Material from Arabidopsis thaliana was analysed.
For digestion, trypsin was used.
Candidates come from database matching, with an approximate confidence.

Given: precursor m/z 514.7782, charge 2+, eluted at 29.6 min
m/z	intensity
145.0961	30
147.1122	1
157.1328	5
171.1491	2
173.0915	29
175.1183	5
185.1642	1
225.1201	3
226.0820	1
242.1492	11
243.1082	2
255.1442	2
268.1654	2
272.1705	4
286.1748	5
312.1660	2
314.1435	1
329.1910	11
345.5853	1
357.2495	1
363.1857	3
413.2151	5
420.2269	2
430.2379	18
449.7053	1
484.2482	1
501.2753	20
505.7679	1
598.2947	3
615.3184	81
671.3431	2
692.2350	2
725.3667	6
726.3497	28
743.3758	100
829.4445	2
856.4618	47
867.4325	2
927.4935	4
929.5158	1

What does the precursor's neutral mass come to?
M = (m/z − 1.00728) × 2 = 1027.542 Da.

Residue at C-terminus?
Arginine (R)

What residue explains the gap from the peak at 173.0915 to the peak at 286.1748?
Gap 113.0833: leucine or isoleucine (L/I), residue mass 113.0841.

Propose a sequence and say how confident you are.
1. TAIQNATGPR [99%]

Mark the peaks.
743.3758	y(7)
615.3184	y(6)
856.4618	y(8)
145.0961	a(2)
173.0915	b(2)
726.3497	y(7)-NH3
501.2753	y(5)
430.2379	y(4)
329.1910	y(3)
242.1492	int IQ
725.3667	y(7)-H2O
286.1748	b(3)
413.2151	y(4)-NH3
175.1183	y(1)
927.4935	y(9)
272.1705	y(2)
598.2947	y(6)-NH3
363.1857	y(7)-H2O 2+
255.1442	y(2)-NH3
312.1660	y(3)-NH3
243.1082	int QN
268.1654	b(3)-H2O
505.7679	precursor-H2O 2+
314.1435	int QNA
484.2482	y(5)-NH3

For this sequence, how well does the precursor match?
Expected m/z 514.7778; deviation +0.8 ppm.

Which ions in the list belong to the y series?
y1, y2, y3, y4, y5, y6, y7, y8 and y9.

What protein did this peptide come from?
Dynamin-related protein 3A (DRP3A, Q8S944), residues 425 to 434; the same sequence is also encoded elsewhere (other genes: 7).